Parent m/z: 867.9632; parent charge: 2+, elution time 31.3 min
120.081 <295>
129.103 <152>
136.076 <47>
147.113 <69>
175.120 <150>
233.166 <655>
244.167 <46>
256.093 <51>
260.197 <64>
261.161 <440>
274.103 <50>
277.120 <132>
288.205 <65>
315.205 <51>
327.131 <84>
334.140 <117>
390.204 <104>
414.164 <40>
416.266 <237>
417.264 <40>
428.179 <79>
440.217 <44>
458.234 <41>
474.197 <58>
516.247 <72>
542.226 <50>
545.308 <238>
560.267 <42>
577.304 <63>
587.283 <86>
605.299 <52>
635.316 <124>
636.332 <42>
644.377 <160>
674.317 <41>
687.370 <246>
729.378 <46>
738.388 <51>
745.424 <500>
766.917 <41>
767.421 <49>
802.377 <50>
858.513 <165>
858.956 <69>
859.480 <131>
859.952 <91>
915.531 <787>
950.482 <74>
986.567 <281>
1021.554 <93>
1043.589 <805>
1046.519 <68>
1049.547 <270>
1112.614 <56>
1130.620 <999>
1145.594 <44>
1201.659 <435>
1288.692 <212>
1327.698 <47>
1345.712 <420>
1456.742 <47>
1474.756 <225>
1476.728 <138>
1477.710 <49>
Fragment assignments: 175.120 is y(1) | 288.205 is y(2) | 416.266 is y(4) | 545.308 is y(5) | 644.377 is y(6) | 745.424 is y(7) | 858.513 is y(8) | 915.531 is y(9) | 986.567 is y(10) | 1043.589 is y(11) | 1130.620 is y(12) | 1201.659 is y(13) | 1288.692 is y(14) | 1345.712 is y(15) | 1474.756 is y(16) | 261.161 is b(2) | 390.204 is b(3) | 605.299 is b(6) | 1112.614 is y(12)-H2O | 636.332 is y(14)-NH3++ | 1327.698 is y(15)-H2O | 1456.742 is y(16)-H2O | 516.247 is b(5)-H2O | 587.283 is b(6)-H2O | 674.317 is b(7)-H2O | 802.377 is b(9)-H2O | 233.166 is a(2) | 577.304 is a(6) | 858.956 is precursor-H2O++ | 256.093 is EGS-H2O internal | 274.103 is EGS internal | 277.120 is FE internal | 334.140 is FEG internal | 120.081 is immonium F
Candidate: LFEGSASGAGLTVEGALR
Chance of being right: 0.99
Modified residues: none | Formula: C75H123N21O26 | Theoretical neutral mass: 1733.8948 Da | Mass error: +9.8 ppm | Explained intensity: 77% | Bonds covered: 15 of 17 | Protein match: Pyridine nucleotide-disulfide oxidoreductase (DVU_3212, Q726E1) | Location: 343-360 | Precursor neutral mass: 1733.912 Da | Residues the ladder does not order: L1-F2, G15-A16

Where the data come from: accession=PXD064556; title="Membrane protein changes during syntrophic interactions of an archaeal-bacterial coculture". Species in the dataset: Nitratidesulfovibrio vulgaris str. Hildenborough and Methanococcus maripaludis S2. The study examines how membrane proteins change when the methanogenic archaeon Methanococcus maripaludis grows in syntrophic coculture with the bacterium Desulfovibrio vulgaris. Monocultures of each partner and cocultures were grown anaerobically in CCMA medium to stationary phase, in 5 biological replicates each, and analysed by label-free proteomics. The sample: material: whole cells; medium: CCMA medium, anaerobic, 37 °C; time: stationary phase. Proteins were digested with trypsin. Measured on Orbitrap Exploris 480 (HCD).